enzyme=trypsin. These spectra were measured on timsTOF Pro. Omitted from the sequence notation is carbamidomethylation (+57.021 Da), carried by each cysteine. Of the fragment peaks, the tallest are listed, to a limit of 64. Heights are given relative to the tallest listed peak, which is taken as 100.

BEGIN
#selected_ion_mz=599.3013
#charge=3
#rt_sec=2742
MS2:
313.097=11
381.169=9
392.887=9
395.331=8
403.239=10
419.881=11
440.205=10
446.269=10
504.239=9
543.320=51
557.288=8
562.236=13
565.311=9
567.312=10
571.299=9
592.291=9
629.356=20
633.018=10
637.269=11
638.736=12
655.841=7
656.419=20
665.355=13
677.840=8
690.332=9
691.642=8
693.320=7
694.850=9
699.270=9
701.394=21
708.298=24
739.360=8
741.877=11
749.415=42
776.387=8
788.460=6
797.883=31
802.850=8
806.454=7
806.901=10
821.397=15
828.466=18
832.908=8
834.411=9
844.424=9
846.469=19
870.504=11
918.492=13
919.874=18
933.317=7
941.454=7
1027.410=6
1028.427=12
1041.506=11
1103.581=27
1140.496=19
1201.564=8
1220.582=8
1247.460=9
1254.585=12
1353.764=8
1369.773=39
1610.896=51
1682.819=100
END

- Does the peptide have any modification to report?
  Negative.

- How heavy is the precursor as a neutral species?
  1794.882 Da; that is (m/z − 1.00728) times 3.

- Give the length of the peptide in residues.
  Residues: 17.

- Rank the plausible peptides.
  LAEGAHNQFGDLPTVAR
Reliability: 99%
Other possibilities: none

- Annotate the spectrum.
  y4 at 446.269, b10-H2O++ at 504.239, y5 at 543.320, b11-NH3++ at 562.236, y6 at 656.419, y12++ at 677.840, b7 at 693.320, y14++ at 741.877, y15-NH3++ at 797.883, b8 at 821.397, y8 at 828.466, y16-H2O++ at 832.908, y10 at 1103.581, b11 at 1140.496, y16 at 1682.819

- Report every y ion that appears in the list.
  y4, y5, y6, y8, y10, y12, y14 and y16.

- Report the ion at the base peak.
  The ion y16 accounts for m/z 1682.819: the last 16 residues (AEGAHNQFGDLPTVAR), charge 1+.